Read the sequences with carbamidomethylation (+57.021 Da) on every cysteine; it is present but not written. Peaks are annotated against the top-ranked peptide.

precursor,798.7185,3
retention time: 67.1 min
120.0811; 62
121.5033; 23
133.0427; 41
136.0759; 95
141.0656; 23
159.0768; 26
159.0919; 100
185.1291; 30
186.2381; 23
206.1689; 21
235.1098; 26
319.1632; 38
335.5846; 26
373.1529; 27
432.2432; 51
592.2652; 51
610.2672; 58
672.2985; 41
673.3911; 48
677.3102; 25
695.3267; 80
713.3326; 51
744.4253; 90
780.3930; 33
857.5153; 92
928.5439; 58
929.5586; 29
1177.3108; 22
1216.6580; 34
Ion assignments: imm. C(cam) (133.0427), imm. Y (136.0759), a2 (159.0768), imm. W (159.0919), AL internal (185.1291), y3 (319.1632), b3 (373.1529), y4 (432.2432), b6 (672.2985), y7 (673.3911), y8 (744.4253), y9 (857.5153), y10 (928.5439), y12 (1216.6580)
Candidates, best first:
1) GEWEGIDVEYCQALAAAVLGDK | highly likely, 90%
Modified residues: only the fixed ones | Formula: C105H160N26O36S | Theoretical neutral mass: 2393.1209 Da | Mass error: +5.3 ppm | Explained intensity: 58% | Precursor neutral mass: 2393.134 Da

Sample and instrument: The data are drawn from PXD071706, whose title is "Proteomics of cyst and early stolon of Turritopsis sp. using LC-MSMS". Sample conditions: organism: Turritopsis sp; material: early stolon; treatment: mechanical injury. Enzymatic digestion was performed using trypsin. Acquired on LTQ Orbitrap with HCD.